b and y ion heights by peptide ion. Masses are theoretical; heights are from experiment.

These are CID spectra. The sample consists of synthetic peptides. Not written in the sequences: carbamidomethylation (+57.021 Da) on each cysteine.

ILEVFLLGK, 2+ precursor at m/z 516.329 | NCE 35
BEGIN PEAKS
- 147.113 [1] y1
- 204.134 [4] y2
- 227.175 [25] b2
- 289.189 [1] y5^2
- 317.218 [4] y3
- 338.723 [1] y6^2
- 356.218 [8] b3
- 403.245 [1] y7^2
- 430.302 [4] y4
- 455.286 [6] b4
- 459.787 [2] y8^2
- 577.371 [15] y5
- 602.355 [3] b5
- 676.439 [21] y6
- 715.439 [4] b6
- 805.482 [100] y7
- 828.523 [7] b7
- 885.544 [1] b8
- 918.566 [8] y8
END PEAKS

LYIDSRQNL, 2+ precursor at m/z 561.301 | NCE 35
BEGIN PEAKS
- 246.145 [4] y2
- 277.155 [60] b2
- 309.172 [1] y5^2
- 366.685 [1] y6^2
- 374.203 [4] y3
- 390.239 [14] b3
- 423.227 [21] y7^2
- 438.732 [3] b7^2
- 495.754 [36] b8^2
- 504.759 [27] y8^2
- 505.266 [27] b4
- 530.305 [9] y4
- 592.298 [2] b5
- 617.337 [21] y5
- 732.363 [61] y6
- 748.399 [8] b6
- 845.448 [100] y7
- 876.457 [11] b7
- 990.500 [3] b8
- 1008.511 [4] y8
END PEAKS

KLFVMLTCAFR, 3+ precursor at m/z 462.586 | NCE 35
BEGIN PEAKS
- 175.119 [24] y1
- 195.131 [2] b3^2
- 197.116 [8] y3^2
- 242.186 [10] b2
- 277.131 [31] y4^2
- 322.187 [38] y2
- 327.655 [85] y5^2
- 366.727 [46] b6^2
- 384.197 [37] y6^2
- 389.255 [15] b3
- 393.224 [51] y3
- 417.251 [100] b7^2
- 449.717 [27] y7^2
- 488.323 [36] b4
- 497.267 [18] b8^2
- 499.252 [9] y8^2
- 532.785 [21] b9^2
- 553.255 [59] y4
- 572.786 [52] y9^2
- 606.319 [10] b10^2
- 619.364 [50] b5
- 629.328 [18] y10^2
- 654.303 [38] y5
- 732.448 [29] b6
- 767.387 [9] y6
- 833.495 [6] b7
- 898.427 [1] y7
END PEAKS

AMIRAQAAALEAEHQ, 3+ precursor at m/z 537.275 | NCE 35
BEGIN PEAKS
- 203.085 [2] b2
- 272.157 [1] b5^2
- 284.135 [13] y2
- 307.132 [2] y5^2
- 316.169 [1] b3
- 336.187 [2] b6^2
- 363.674 [18] y6^2
- 371.705 [5] b7^2
- 399.193 [15] y7^2
- 407.224 [27] b8^2
- 413.178 [26] y3
- 434.712 [5] y8^2
- 442.742 [73] b9^2
- 470.230 [8] y9^2
- 472.270 [4] b4
- 484.215 [57] y4
- 499.284 [100] b10^2
- 543.307 [2] b5
- 563.805 [76] b11^2
- 569.778 [2] y11^2
- 599.324 [57] b12^2
- 613.258 [70] y5
- 647.829 [4] y12^2
- 663.845 [22] b13^2
- 671.366 [8] b6
- 704.371 [25] y13^2
- 726.342 [37] y6
- 732.375 [56] b14^2
- 742.403 [5] b7
- 769.891 [1] y14^2
- 797.379 [19] y7
- 813.440 [11] b8
- 868.416 [2] y8
- 884.477 [29] b9
- 939.453 [2] y9
- 997.561 [3] b10
- 1126.604 [1] b11
END PEAKS

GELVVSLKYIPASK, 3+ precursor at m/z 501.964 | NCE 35
BEGIN PEAKS
- 187.071 [16] b2
- 201.621 [1] y4^2
- 234.145 [1] y2
- 258.163 [1] y5^2
- 300.155 [9] b3
- 339.695 [1] y6^2
- 399.224 [7] b4
- 402.235 [11] y4
- 403.742 [2] y7^2
- 413.755 [3] b8^2
- 460.284 [1] y8^2
- 503.800 [1] y9^2
- 515.319 [1] y5
- 551.829 [6] b10^2
- 553.334 [23] y10^2
- 585.324 [1] b6
- 600.355 [1] b11^2
- 602.869 [54] y11^2
- 659.411 [100] y12^2
- 678.382 [8] y6
- 679.390 [3] b13^2
- 698.408 [1] b7
- 723.932 [1] y13^2
- 806.477 [1] y7
- 826.503 [1] b8
- 989.567 [2] b9
- 1102.651 [1] b10
END PEAKS

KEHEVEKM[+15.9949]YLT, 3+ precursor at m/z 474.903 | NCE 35
BEGIN PEAKS
- 198.106 [1] b3^2
- 233.150 [1] y2
- 258.145 [1] b2
- 262.627 [2] b4^2
- 312.161 [9] b5^2
- 336.175 [1] y5^2
- 376.682 [5] b6^2
- 395.204 [4] b3
- 396.213 [1] y3
- 400.697 [1] y6^2
- 440.730 [2] b7^2
- 450.231 [1] y7^2
- 514.247 [2] b8^2
- 514.752 [2] y8^2
- 524.246 [4] b4
- 543.248 [1] y4
- 583.282 [1] y9^2
- 595.779 [13] b9^2
- 623.315 [3] b5
- 647.803 [2] y10^2
- 652.321 [100] b10^2
- 671.343 [2] y5
- 752.357 [4] b6
- 800.386 [4] y6
- 880.452 [1] b7
- 899.454 [1] y7
- 1027.488 [1] b8
- 1028.497 [1] y8
END PEAKS

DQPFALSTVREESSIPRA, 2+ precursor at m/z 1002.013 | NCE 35
BEGIN PEAKS
- 341.146 [1] b3
- 343.209 [1] y3
- 456.293 [1] y4
- 488.214 [1] b4
- 543.325 [1] y5
- 558.296 [1] b10^2
- 559.251 [1] b5
- 572.309 [1] y10^2
- 630.357 [6] y6
- 666.349 [1] y12^2
- 672.335 [1] b6
- 687.338 [1] b12^2
- 722.891 [1] y13^2
- 758.410 [1] y14^2
- 759.367 [3] b7
- 759.400 [3] y7
- 774.370 [1] b14^2
- 831.944 [1] y15^2
- 860.415 [1] b8
- 879.439 [1] b16^2
- 880.471 [5] y16^2
- 888.442 [2] y8
- 944.500 [100] y17^2
- 957.489 [5] b17^2
- 959.483 [1] b9
- 1044.543 [1] y9
- 1115.584 [1] b10
- 1143.612 [1] y10
- 1244.627 [2] b11
- 1244.659 [2] y11
- 1331.691 [1] y12
- 1373.670 [4] b12
- 1444.775 [1] y13
- 1460.702 [1] b13
- 1515.812 [1] y14
- 1547.734 [1] b14
- 1660.818 [2] b15
- 1662.881 [1] y15
- 1757.870 [1] b16
END PEAKS

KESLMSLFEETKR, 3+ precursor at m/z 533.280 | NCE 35
BEGIN PEAKS
- 173.092 [1] b3^2
- 175.119 [4] y1
- 202.634 [1] y3^2
- 258.145 [4] b2
- 267.156 [1] y4^2
- 295.154 [1] b5^2
- 303.214 [3] y2
- 331.677 [3] y5^2
- 338.670 [1] b6^2
- 345.177 [1] b3
- 395.212 [1] b7^2
- 404.262 [8] y3
- 405.211 [21] y6^2
- 458.261 [2] b4
- 461.753 [5] y7^2
- 505.269 [10] y8^2
- 533.268 [1] b9^2
- 533.304 [1] y4
- 570.790 [11] y9^2
- 589.301 [3] b5
- 597.789 [1] b10^2
- 627.332 [6] y10^2
- 648.313 [1] b11^2
- 662.347 [27] y5
- 670.848 [65] y11^2
- 676.333 [7] b6
- 735.369 [100] y12^2
- 789.417 [13] b7
- 809.415 [18] y6
- 922.499 [2] y7
- 936.486 [3] b8
- 1009.531 [3] y8
- 1065.529 [1] b9
- 1140.572 [1] y9
- 1194.571 [1] b10
- 1253.656 [1] y10
- 1295.619 [1] b11
END PEAKS

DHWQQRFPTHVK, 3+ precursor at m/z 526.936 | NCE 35
BEGIN PEAKS
- 147.113 [1] y1
- 192.124 [1] y3^2
- 220.090 [1] b3^2
- 246.181 [8] y2
- 253.093 [35] b2
- 284.119 [1] b4^2
- 291.174 [1] y5^2
- 348.148 [1] b5^2
- 364.708 [8] y6^2
- 383.240 [2] y3
- 426.199 [11] b6^2
- 439.172 [14] b3
- 442.759 [5] y7^2
- 484.288 [10] y4
- 499.733 [18] b7^2
- 506.788 [18] y8^2
- 548.260 [2] b8^2
- 567.231 [4] b4
- 570.817 [36] y9^2
- 581.341 [13] y5
- 598.783 [7] b9^2
- 663.857 [100] y10^2
- 667.313 [67] b10^2
- 695.290 [6] b5
- 716.847 [34] b11^2
- 728.409 [5] y6
- 732.386 [2] y11^2
- 851.391 [1] b6
- 884.510 [1] y7
- 998.459 [1] b7
- 1012.569 [1] y8
- 1095.512 [1] b8
- 1140.627 [1] y9
- 1196.560 [1] b9
END PEAKS